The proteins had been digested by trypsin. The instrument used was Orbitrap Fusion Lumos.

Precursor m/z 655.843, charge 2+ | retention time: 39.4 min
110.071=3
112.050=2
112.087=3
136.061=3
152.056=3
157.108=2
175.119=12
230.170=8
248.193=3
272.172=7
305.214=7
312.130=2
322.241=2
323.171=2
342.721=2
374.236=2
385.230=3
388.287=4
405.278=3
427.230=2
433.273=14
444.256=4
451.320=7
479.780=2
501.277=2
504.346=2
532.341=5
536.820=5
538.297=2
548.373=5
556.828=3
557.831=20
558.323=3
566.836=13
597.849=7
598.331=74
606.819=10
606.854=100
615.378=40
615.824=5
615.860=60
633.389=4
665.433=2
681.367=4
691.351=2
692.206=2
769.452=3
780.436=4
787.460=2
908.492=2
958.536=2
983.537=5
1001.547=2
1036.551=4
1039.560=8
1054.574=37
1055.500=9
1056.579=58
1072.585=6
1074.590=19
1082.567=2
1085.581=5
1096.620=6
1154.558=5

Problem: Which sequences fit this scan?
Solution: (tmtpro)-QVT(ph)PGPATR
P(correct): 99%

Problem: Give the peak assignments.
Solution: 112.087 immonium R-17 | 157.108 y1-18 | 175.119 y1 | 305.214 cleaved tag | 323.171 int(PGPA) | 405.278 a1 | 427.230 y4-17 | 433.273 b1 | 444.256 y4 | 501.277 y5 | 504.346 a2 | 532.341 b2 | 598.331 y6 | 606.854 precursor-98(2+) | 615.378 b3-98 | 681.367 y7-98 | 769.452 b5-98 | 780.436 y8-98

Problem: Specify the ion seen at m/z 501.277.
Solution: For m/z 501.277, the assignment is y5: the last 5 residues (GPATR), charge 1+.

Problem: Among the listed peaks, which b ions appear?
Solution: b1 and b2.

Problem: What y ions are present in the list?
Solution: y1, y4, y5 and y6.

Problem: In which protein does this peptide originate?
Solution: ADP-ribosylation factor-like protein 6-interacting protein 6 (Arl6ip6, Q8BH07), residues 17 to 25.